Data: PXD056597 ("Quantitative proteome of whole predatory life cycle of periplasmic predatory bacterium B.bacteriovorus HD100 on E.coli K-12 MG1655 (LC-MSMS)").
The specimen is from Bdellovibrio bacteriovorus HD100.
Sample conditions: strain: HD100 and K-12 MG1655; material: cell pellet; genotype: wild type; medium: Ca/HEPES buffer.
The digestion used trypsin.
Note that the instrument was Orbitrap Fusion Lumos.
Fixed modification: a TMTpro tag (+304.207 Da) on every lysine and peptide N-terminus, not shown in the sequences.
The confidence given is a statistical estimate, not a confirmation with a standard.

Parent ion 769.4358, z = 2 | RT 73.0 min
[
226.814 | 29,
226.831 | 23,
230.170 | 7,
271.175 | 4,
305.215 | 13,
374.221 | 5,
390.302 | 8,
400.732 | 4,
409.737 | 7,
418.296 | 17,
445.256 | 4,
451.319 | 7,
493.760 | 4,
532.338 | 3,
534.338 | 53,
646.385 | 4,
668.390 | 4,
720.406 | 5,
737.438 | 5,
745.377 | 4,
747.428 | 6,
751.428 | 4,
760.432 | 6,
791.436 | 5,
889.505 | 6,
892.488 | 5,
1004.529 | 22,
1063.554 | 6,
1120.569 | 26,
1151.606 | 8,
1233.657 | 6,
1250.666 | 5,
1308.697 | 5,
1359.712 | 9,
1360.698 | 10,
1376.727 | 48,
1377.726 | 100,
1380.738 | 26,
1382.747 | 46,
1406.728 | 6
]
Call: LGGNTAADFVLR
Certainty: 99%
Mods: only the fixed ones; Chemical formula: C62[13C]7H113N17[15N]2O20; Precursor mass error: -0.9 ppm; Share of listed intensity explained: 37%; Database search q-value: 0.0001; Protein: Cell wall surface anchor family protein (Bd0884, Q6MPH0); Position in protein: 159-170; Taxon: Bdellovibrio bacteriovorus; Order not fixed by the main ion series: L11-R12
Assignments:
271.175 → y2-NH3
305.215 → tag ion
390.302 → a1
418.296 → b1
532.338 → b3
534.338 → y4
646.385 → b4
720.406 → y6
747.428 → b5
760.432 → parent-H2O²⁺
791.436 → y7
889.505 → b7
892.488 → y8
1004.529 → b8
1063.554 → y10
1120.569 → y11
1151.606 → b9
1233.657 → b10-NH3
1250.666 → b10